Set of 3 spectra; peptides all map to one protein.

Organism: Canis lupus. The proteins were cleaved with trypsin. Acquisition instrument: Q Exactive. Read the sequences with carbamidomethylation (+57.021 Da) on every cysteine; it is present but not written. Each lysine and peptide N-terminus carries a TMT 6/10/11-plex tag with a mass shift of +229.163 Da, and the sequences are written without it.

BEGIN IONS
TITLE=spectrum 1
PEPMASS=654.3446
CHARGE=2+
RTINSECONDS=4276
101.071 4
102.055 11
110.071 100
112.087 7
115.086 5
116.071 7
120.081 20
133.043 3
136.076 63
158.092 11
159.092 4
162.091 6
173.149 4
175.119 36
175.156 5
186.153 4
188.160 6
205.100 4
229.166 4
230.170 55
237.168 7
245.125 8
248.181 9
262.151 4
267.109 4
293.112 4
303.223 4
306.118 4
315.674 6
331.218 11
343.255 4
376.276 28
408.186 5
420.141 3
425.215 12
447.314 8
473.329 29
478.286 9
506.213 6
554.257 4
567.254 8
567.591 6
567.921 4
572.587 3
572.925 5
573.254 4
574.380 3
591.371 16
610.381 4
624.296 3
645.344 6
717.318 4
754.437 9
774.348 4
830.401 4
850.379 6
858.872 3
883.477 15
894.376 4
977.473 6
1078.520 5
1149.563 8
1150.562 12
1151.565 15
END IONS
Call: TFLYEYSR [very strong]
What each peak is:
136.076: imm(Y)
230.170: intact tag
175.119: y1
120.081: imm(F)
591.371: b3
883.477: b5
425.215: y3
331.218: b1
102.055: imm(E)
158.092: y1-NH3
754.437: b4
478.286: b2
245.125: y2-NH3
112.087: imm(R-NH3)
645.344: p-H2O 2+
977.473: y7
408.186: y3-NH3
303.223: a1
717.318: y5
830.401: y6
554.257: y4
262.151: y2

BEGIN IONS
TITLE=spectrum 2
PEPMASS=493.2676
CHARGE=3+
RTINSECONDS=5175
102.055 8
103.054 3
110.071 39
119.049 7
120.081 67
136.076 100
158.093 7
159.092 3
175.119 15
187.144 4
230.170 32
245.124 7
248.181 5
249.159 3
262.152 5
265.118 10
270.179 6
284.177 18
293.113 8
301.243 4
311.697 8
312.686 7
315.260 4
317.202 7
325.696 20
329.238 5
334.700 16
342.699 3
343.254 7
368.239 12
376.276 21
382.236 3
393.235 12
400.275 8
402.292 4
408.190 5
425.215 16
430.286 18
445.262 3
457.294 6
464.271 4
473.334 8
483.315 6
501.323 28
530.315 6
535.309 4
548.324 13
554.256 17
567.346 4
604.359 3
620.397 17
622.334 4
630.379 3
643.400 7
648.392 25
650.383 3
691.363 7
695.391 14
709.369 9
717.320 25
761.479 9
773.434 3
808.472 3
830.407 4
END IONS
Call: LGTFLYEYSR [very strong]
What each peak is:
136.076: imm(Y)
120.081: imm(F)
230.170: intact tag
501.323: b3
648.392: b4
717.320: y5
554.256: y4
620.397: a4
425.215: y3
175.119: y1
265.118: internal YE-CO
761.479: b5
400.275: b2
293.113: internal YE
102.055: imm(E)
473.334: a3
343.254: b1
245.124: y2-NH3
158.093: y1-NH3
483.315: b3-H2O
262.152: y2
408.190: y3-NH3
830.407: y6
315.260: a1
630.379: b4-H2O

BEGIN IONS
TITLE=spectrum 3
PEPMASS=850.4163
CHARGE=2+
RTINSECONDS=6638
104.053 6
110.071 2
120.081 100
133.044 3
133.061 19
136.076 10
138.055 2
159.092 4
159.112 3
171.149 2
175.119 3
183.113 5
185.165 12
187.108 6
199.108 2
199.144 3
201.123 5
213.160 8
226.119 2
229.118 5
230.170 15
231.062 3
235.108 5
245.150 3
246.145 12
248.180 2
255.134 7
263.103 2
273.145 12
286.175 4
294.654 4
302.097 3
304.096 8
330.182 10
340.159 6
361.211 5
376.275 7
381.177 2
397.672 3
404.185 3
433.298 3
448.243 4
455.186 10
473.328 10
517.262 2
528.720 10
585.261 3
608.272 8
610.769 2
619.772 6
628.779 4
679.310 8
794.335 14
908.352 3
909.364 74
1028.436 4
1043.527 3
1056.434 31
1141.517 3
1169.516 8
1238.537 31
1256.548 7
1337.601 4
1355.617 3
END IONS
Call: MSCADDFLSVVLN [very strong]
What each peak is:
120.081: imm(F)
909.364: b6
1056.434: b7
1238.537: b9-H2O
133.061: y1
230.170: intact tag
794.335: b5
246.145: y2
185.165: internal VL-CO
1169.516: b8
608.272: b3
679.310: b4
213.160: internal VL
1256.548: b9
104.053: imm(M)
187.108: internal SV
183.113: internal LS-H2O
361.211: b1
229.118: y2-NH3
235.108: internal DF-CO
201.123: internal LS
1337.601: b10-H2O
448.243: b2
286.175: internal SVV
1028.436: a7
231.062: internal DD
159.112: internal SV-CO
133.044: imm(C(cam))
199.144: internal VV
1141.517: a8
302.097: internal ADD
1355.617: b10
263.103: internal DF
171.149: internal VV-CO

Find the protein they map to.
Albumin (ALB, A0A8C0P0P8).

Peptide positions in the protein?
LGTFLYEYSR (394-403), TFLYEYSR (396-403), MSCADDFLSVVLN (513-525).

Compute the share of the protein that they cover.
The protein has 651 residues and they cover 23 of them (4%).